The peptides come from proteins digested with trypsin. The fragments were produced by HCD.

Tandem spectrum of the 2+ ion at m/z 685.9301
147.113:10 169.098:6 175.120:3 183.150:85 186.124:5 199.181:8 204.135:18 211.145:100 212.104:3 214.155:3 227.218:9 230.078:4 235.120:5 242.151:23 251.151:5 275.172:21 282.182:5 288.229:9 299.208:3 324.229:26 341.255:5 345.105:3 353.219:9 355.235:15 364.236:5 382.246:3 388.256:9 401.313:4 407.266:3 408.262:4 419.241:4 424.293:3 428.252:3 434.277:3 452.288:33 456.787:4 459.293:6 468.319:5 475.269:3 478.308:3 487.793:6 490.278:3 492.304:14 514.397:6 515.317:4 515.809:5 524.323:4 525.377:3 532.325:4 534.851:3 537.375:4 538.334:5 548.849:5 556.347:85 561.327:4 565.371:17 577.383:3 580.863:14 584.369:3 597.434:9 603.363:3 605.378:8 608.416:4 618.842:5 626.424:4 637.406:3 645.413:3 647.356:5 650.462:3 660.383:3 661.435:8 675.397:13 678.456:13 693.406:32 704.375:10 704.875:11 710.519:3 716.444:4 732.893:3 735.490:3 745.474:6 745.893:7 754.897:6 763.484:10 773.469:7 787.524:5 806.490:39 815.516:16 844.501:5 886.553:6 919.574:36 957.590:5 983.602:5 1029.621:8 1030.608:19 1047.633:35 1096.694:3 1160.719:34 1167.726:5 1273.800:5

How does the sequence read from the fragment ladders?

A precursor at m/z 685.9301 with charge 2+ means a neutral mass of 1369.846 Da.

With water plus a proton (19.018) as the starting point, the y ladder from the C-terminus reads:
y1 147.113: +128.095 = K
y2 204.135: +57.022 = G
y3 275.172: +71.037 = A
y4 388.256: +113.084 = L/I
y5 459.293: +71.037 = A
y6 556.347: +97.054 = P
y7 693.406: +137.059 = H
y8 806.490: +113.084 = L/I
y9 919.574: +113.084 = L/I
y10 1047.633: +128.059 = Q
y11 1160.719: +113.086 = L/I
y12 1273.800: +113.081 = L/I
From the end of the y ladder to the whole peptide (MH+): 97.05 = P

b series, N-terminal residue first, counted from a proton (1.007):
b2 211.145: +210.138 = a gap that fits L/I + P (order open)
b3 324.229: +113.084 = L/I
b4 452.288: +128.059 = Q
b5 565.371: +113.083 = L/I
b6 678.456: +113.085 = L/I
b7 815.516: +137.060 = H
b9 983.602: +168.086 = a gap that fits A + P (order open)
b10 1096.694: +113.092 = L/I
b11 1167.726: +71.032 = A
Step from the last b ion to MH+ less water: 185.12 = a gap that fits G + K (order open)

Match: PLIQILHPALAGK, calculated mass 1369.845 Da. The ladders do not distinguish L from I.

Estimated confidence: 99%
Fragment annotation:
| m/z | ion |
|---|---|
| 147.113 | y_1 |
| 169.098 | internal-PA |
| 183.150 | a_2 |
| 186.124 | y_2-18 |
| 204.135 | y_2 |
| 211.145 | b_2 |
| 214.155 | internal-IQ-28 |
| 235.120 | internal-HP |
| 242.151 | internal-IQ |
| 251.151 | internal-LH |
| 275.172 | y_3 |
| 282.182 | internal-PAL |
| 324.229 | b_3 |
| 353.219 | internal-PALA |
| 355.235 | internal-LIQ |
| 364.236 | internal-ILH |
| 388.256 | y_4 |
| 408.262 | b_7^2+ |
| 419.241 | internal-LHPA |
| 424.293 | a_4 |
| 434.277 | b_4-18 |
| 452.288 | b_4 |
| 456.787 | b_8^2+ |
| 459.293 | y_5 |
| 468.319 | internal-LIQI |
| 492.304 | b_9^2+ |
| 515.809 | y_10-17^2+ |
| 524.323 | y_10^2+ |
| 537.375 | a_5 |
| 548.849 | b_10^2+ |
| 556.347 | y_6 |
| 565.371 | b_5 |
| 580.863 | y_11^2+ |
| 584.369 | b_11^2+ |
| 637.406 | y_12^2+ |
| 650.462 | a_6 |
| 661.435 | b_6-17 |
| 678.456 | b_6 |
| 693.406 | y_7 |
| 787.524 | a_7 |
| 806.490 | y_8 |
| 815.516 | b_7 |
| 919.574 | y_9 |
| 983.602 | b_9 |
| 1030.608 | y_10-17 |
| 1047.633 | y_10 |
| 1096.694 | b_10 |
| 1160.719 | y_11 |
| 1167.726 | b_11 |
| 1273.800 | y_12 |